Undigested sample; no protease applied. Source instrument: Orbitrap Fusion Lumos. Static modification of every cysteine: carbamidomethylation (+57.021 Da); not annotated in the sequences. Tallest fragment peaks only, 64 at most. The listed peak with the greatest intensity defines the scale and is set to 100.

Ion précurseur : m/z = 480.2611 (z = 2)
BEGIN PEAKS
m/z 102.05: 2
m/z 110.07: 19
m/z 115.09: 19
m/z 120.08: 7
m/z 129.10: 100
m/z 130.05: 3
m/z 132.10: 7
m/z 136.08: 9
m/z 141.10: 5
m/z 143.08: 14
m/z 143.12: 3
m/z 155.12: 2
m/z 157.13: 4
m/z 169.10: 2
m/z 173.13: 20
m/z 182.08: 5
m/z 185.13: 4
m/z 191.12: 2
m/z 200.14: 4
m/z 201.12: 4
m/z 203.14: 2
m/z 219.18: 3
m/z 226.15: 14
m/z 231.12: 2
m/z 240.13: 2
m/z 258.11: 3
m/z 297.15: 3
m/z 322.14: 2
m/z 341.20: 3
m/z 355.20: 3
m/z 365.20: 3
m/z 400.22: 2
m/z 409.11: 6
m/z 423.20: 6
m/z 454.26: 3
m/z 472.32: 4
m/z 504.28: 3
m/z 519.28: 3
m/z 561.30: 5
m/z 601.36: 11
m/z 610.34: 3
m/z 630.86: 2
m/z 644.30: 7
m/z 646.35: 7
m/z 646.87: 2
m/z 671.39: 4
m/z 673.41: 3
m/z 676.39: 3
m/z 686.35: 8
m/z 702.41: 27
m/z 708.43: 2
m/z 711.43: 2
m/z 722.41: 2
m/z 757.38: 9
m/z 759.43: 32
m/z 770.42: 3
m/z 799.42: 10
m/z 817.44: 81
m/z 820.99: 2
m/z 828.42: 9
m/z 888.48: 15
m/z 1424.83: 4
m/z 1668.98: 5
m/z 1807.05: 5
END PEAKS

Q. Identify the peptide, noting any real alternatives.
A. AADTERLAL (very strong, 99%)

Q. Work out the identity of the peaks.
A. Imm-E at 102.05 | a2 at 115.09 | y1 at 132.10 | b2 at 143.08 | y2-H2O at 185.13 | y2 at 203.14 | b3 at 258.11 | y7-H2O++ at 400.22 | y4 at 472.32 | y5 at 601.36 | b6 at 644.30 | y6 at 702.41 | b7 at 757.38 | y7-H2O at 799.42 | y7 at 817.44 | b8 at 828.42 | y8 at 888.48